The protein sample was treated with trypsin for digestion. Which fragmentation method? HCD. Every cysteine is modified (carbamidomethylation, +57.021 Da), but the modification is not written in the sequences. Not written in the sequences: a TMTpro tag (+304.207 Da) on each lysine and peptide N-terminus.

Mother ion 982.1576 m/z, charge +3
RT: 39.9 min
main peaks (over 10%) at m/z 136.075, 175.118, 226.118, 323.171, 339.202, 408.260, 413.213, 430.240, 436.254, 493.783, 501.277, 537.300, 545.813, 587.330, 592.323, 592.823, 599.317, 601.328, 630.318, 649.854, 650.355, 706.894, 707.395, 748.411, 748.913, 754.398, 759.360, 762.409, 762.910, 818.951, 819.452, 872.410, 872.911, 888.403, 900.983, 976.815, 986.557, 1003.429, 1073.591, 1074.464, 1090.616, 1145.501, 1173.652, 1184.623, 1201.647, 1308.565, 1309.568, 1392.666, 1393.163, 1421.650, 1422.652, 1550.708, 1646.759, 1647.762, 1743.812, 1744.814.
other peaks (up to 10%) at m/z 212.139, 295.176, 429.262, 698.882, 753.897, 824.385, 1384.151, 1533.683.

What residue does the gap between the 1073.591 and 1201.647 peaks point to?
The distance between the peaks is 128.056, which fits the residue mass of glutamine (Q), 128.059.

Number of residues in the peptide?
The peptide has 24 residues.

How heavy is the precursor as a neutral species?
Applying (m/z − 1.00728) × 3 yields 2943.451 Da.

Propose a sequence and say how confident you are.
{"IRGPEESQPPQLYAADEEEAPGTR": "very high"}

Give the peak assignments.
y1	175.118
y4	430.240
y5	501.277
y6	630.318
y7	759.360
y8	888.403
y9	1003.429
y10	1074.464
y11	1145.501
y12	1308.565
y13	1421.650
y15	1646.759
y16	1743.812
y16²⁺	872.410
b5²⁺	429.262
b6	986.557
b6²⁺	493.783
b7	1073.591
b7²⁺	537.300
b8	1201.647
b8²⁺	601.328
b9²⁺	649.854
b11²⁺	762.409
b12²⁺	818.951
y4-NH3	413.213
b8-NH3	1184.623
b8-H2O²⁺	592.323
b11-NH3²⁺	753.897
a8	1173.652
int(QP)	226.118
int(QPP)	323.171
int(PQL)	339.202
int(PPQL)	436.254
int(PPQLY)	599.317
immonium Y	136.075
b8-H2O²⁺ isotope	592.823
b9²⁺ isotope	650.355
b11-NH3²⁺ isotope	754.398
b11²⁺ isotope	762.910
b12²⁺ isotope	819.452
y16²⁺ isotope	872.911
y12 isotope	1309.568
y13 isotope	1422.652
y15 isotope	1647.762
y16 isotope	1744.814

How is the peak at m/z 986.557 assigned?
The signal at m/z 986.557 is annotated b6: the first 6 residues (IRGPEE), charge 1+.